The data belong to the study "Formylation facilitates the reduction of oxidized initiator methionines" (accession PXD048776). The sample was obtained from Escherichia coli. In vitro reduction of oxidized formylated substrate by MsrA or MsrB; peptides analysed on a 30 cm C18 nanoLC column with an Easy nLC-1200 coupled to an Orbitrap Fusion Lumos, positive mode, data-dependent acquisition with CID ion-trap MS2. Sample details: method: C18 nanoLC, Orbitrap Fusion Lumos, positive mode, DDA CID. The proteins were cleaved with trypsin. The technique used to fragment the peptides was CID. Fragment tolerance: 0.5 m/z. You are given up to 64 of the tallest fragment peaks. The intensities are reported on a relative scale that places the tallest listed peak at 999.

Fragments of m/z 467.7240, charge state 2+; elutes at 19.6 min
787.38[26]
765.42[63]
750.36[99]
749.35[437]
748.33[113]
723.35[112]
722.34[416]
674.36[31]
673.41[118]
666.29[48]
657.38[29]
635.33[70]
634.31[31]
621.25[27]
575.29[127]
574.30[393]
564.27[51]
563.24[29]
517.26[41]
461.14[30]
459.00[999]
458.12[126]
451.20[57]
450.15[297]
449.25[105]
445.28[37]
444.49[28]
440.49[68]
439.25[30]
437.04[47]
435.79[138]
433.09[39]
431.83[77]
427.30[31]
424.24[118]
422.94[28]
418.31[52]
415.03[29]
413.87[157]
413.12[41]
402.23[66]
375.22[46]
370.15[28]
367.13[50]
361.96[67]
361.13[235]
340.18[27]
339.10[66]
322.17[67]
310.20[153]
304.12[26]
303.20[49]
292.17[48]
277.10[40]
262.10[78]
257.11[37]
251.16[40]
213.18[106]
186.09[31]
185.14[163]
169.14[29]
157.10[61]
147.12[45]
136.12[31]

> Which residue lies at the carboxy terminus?
Residue: arginine (R).

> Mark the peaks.
303.20 = y2 +QR | 402.23 = y3 +V | 517.26 = y4 +D | 574.30 = y5 +G | 673.41 = y6 +V | 787.38 = y7 +N | 262.10 = b2 +M(+15.99)N | 361.13 = b3 +V | 418.31 = b4 +G | 157.10 = y1-H2O | 459.00 = precursor-H2O++ | 361.96 = b3 13C | 575.29 = y5 13C | 674.36 = y6 13C

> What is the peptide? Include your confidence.
* M(+15.99)NVGDVQR 99%

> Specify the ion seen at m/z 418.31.
The peak at m/z 418.31 is assigned to b4, which represents the first 4 residues (MNVG), charge 1+.

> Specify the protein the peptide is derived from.
Flagellar M-ring protein (fliF, P25798), residues 369 to 376.